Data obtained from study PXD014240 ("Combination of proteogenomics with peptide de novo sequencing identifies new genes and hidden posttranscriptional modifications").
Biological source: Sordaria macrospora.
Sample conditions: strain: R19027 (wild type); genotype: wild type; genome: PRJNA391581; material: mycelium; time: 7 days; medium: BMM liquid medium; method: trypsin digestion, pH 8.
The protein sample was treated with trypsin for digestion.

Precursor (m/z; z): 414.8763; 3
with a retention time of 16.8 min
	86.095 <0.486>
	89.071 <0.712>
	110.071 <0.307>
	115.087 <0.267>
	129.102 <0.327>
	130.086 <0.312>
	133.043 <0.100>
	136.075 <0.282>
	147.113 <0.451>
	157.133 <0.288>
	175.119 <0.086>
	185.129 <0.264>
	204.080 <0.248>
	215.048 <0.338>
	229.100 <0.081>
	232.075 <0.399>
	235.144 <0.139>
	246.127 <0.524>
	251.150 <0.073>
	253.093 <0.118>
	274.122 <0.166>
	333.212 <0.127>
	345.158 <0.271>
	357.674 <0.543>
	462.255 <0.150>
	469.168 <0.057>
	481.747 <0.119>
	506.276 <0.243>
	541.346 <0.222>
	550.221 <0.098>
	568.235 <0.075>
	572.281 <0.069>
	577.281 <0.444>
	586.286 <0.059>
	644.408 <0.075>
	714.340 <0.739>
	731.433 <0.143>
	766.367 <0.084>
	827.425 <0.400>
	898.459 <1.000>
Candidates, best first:
- AC[Carbamidomethyl]LALHDESVK (prob. 0.99)
Formula: C52H87N15O18S
Precursor error: -0.3 ppm
Share of listed intensity explained: 74%
Cleavages seen: 9 of 10
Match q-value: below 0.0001
Organism: Sordaria macrospora
Precursor neutral mass: 1241.607 Da
Annotation:
- 86.095: immonium L/I
- 110.071: immonium H
- 129.102: y1-H2O
- 130.086: y1-NH3
- 133.043: immonium C(cam)
- 147.113: y1
- 157.133: LA-CO internal
- 185.129: LA internal
- 204.080: a2
- 232.075: b2
- 246.127: C[Carbamidomethyl]L-CO internal
- 251.150: LH internal
- 253.093: HD internal
- 274.122: C[Carbamidomethyl]L internal
- 333.212: y3
- 345.158: b3
- 357.674: y6²⁺
- 462.255: y4
- 469.168: HDES internal
- 506.276: y9²⁺
- 577.281: y5
- 586.286: y10²⁺
- 714.340: y6
- 827.425: y7
- 898.459: y8